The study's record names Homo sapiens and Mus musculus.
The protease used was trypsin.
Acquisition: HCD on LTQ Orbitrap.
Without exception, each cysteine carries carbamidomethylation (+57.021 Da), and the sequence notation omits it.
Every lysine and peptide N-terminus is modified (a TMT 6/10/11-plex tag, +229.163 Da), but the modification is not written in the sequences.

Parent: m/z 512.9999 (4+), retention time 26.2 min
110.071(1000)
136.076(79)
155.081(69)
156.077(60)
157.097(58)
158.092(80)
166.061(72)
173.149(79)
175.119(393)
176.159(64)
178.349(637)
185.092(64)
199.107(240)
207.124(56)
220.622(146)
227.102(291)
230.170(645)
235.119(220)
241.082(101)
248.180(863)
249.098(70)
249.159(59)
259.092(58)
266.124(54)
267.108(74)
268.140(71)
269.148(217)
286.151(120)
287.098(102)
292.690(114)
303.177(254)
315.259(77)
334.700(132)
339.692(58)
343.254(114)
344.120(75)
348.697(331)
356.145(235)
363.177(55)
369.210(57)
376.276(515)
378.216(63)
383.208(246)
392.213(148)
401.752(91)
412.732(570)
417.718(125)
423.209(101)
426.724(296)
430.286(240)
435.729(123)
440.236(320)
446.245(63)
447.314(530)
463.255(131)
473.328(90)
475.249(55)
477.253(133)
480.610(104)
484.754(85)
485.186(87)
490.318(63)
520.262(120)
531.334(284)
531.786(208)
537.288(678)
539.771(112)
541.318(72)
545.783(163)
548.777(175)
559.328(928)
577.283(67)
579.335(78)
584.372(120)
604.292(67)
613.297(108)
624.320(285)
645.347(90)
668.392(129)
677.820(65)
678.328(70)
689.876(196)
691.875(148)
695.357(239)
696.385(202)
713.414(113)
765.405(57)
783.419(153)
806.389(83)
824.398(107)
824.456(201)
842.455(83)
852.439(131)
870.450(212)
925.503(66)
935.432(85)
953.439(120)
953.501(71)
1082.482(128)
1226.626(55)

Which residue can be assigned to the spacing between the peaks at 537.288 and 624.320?
The residue mass of serine (S) is 87.032, which matches the gap of 87.032.

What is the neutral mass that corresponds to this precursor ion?
Mass (neutral) 2047.970 Da, computed as (m/z − 1.00728) × 4.

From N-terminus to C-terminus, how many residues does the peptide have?
The peptide has 16 residues.

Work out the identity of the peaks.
{"175.119": "y1 +R", "303.177": "y2 +Q", "440.236": "y3 +H", "220.622": "y3++", "537.288": "y4 +P", "269.148": "y4++", "624.320": "y5 +S", "695.357": "y6 +A", "824.398": "y7 +E", "953.439": "y8 +E", "1082.482": "y9 +E", "343.254": "b1 +L", "430.286": "b2 +S", "559.328": "b3 +E", "696.385": "b4 +H", "348.697": "b4++", "783.419": "b5 +S", "392.213": "b5++", "870.450": "b6 +S", "435.729": "b6++", "548.777": "b8++ +PE", "613.297": "b9++ +E", "677.820": "b10++ +E", "158.092": "y1-NH3", "286.151": "y2-NH3", "423.209": "y3-NH3", "520.262": "y4-NH3", "678.328": "y6-NH3", "806.389": "y7-H2O", "935.432": "y8-H2O", "541.318": "b3-H2O", "339.692": "b4-H2O++", "765.405": "b5-H2O", "383.208": "b5-H2O++", "852.439": "b6-H2O", "426.724": "b6-H2O++", "475.249": "b7-H2O++", "539.771": "b8-H2O++", "604.292": "b9-H2O++", "315.259": "a1", "531.334": "a3", "668.392": "a4", "842.455": "a6", "157.097": "int(SP-CO)", "185.092": "int(SP)", "199.107": "int(PE-CO)", "207.124": "int(PH-CO)", "227.102": "int(PE)", "235.119": "int(PH)", "241.082": "int(EE-H2O)", "249.098": "int(EH-H2O)", "259.092": "int(EE)", "266.124": "int(HQ)", "267.108": "int(EH)", "356.145": "int(PEE)", "363.177": "int(PHQ)", "485.186": "int(PEEE)", "110.071": "imm H", "230.170": "tag ion"}

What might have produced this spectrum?
LSEHSSPEEEASPHQR, probability 99%